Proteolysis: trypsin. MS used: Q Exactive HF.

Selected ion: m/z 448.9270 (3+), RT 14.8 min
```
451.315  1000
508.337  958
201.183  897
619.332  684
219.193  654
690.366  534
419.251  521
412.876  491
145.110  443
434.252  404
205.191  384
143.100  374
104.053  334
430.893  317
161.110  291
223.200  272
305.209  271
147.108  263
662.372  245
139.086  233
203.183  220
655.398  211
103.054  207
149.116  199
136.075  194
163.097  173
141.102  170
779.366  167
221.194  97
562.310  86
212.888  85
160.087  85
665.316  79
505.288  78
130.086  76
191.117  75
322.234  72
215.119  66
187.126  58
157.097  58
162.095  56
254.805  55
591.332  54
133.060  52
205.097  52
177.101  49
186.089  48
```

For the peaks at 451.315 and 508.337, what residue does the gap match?
With a residue mass of 57.021, glycine (G) matches the gap of 57.022.

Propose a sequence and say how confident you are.
[+304.2054]-EAGGAFGK[+304.2054]
Certainty: 99%

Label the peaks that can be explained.
tag ion 305.209
b1 434.252
y1 451.315
b2 505.288
y2 508.337
b3 562.310
a4 591.332
b4 619.332
y3 655.398
a5 662.372
b5 690.366

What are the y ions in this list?
y1, y2 and y3.

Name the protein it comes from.
ATPase inhibitor, mitochondrial (A0A3Q1FBX7), residues 44 to 51.

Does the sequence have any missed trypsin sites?
No site was missed.

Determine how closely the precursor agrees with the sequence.
Against the calculated m/z of 448.9292, the error is -5.0 ppm.